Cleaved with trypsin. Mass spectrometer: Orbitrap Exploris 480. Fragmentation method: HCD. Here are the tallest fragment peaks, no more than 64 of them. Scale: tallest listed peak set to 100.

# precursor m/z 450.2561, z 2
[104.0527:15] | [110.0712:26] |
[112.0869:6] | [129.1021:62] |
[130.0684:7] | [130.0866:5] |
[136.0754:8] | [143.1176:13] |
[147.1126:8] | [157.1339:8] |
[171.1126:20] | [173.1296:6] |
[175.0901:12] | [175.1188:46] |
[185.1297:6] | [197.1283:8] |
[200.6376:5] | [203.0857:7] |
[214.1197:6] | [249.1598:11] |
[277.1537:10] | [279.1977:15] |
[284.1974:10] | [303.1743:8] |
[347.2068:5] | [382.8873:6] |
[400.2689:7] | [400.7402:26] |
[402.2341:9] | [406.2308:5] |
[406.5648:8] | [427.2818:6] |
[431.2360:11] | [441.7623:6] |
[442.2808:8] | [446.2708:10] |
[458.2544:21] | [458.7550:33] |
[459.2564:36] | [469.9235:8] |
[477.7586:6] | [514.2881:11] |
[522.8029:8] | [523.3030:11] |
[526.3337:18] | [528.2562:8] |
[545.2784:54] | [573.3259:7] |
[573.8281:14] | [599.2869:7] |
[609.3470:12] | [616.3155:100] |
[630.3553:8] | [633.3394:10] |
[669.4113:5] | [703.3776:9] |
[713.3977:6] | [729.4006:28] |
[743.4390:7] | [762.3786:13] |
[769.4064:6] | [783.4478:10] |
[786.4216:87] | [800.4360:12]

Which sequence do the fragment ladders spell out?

The precursor ion at m/z 450.2561 carries charge 2+, so its neutral mass is 898.498 Da.

y-ion series, C-terminus onward, starting at 19.018 (water plus a proton):
y1 175.1188: +156.1010 = R
y2 303.1743: +128.0555 = Q
y3 431.2360: +128.0617 = Q
y4 545.2784: +114.0424 = N
y5 616.3155: +71.0371 = A
y6 729.4006: +113.0851 = L/I
y7 786.4216: +57.0210 = G
Delta mass, final y ion to intact peptide (MH+): 113.08 = L/I

Beginning at a proton (1.007), read the b ions from the N-terminus:
b2 171.1126: +170.1053 = maybe A + V, or G + L/I; order not shown
b3 284.1974: +113.0848 = L/I

Spectrum assigned to LGLANQQR (calc. 898.498 Da). These steps cannot tell L from I.

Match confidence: high, 99%
Labelled peaks: 616.3155 is y5; 786.4216 is y7; 545.2784 is y4; 175.1188 is y1; 729.4006 is y6; 171.1126 is b2; 143.1176 is a2; 431.2360 is y3; 284.1974 is b3; 303.1743 is y2; 157.1339 is int. LA-CO; 528.2562 is y4-NH3; 599.2869 is y5-NH3; 112.0869 is immonium R-NH3; 185.1297 is int. LA